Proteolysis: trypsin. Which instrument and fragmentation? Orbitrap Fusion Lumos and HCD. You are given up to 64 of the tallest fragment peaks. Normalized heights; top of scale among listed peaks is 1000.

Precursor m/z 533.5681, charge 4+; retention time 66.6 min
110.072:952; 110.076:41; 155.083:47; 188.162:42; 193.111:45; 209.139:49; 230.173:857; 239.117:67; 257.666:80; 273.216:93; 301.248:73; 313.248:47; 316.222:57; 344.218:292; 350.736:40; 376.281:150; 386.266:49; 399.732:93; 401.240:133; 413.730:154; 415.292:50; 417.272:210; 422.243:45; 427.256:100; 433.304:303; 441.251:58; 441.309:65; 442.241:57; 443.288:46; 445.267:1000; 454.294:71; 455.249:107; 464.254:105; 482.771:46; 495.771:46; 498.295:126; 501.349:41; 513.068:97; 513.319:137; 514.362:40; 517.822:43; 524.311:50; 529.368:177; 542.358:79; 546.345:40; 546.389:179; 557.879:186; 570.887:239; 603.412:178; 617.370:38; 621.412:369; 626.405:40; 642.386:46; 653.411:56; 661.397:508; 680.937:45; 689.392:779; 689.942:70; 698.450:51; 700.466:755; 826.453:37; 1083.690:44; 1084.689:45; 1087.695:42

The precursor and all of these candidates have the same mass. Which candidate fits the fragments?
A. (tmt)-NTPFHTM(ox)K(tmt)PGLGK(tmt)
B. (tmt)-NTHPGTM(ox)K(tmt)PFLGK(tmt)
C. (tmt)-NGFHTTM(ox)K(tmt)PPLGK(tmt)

Selected: A, (tmt)-NTPFHTM(ox)K(tmt)PGLGK(tmt). In terms of matched b and y ions, the counts are 14 for A, 5 for B and 5 for C.

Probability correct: 99%
Interpreted peaks: imm(H) (110.07) | internal PG (155.08) | tag ion (230.17) | internal HT (239.12) | a(1) (316.22) | b(1) (344.22) | y(5)(2+) (350.74) | y(1) (376.28) | b(5)(2+) (413.73) | y(2)-H2O (415.29) | a(2) (417.27) | b(2)-H2O (427.26) | y(2) (433.30) | b(2) (445.27) | b(6)-H2O(2+) (455.25) | b(6)(2+) (464.25) | b(3)-H2O (524.31) | y(6)(2+) (529.37) | y(3) (546.39) | y(4) (603.41) | y(8)-CH4SO(2+) (621.41) | y(8)(2+) (653.41) | a(4) (661.40) | b(4) (689.39) | y(5) (700.47) | b(5) (826.45)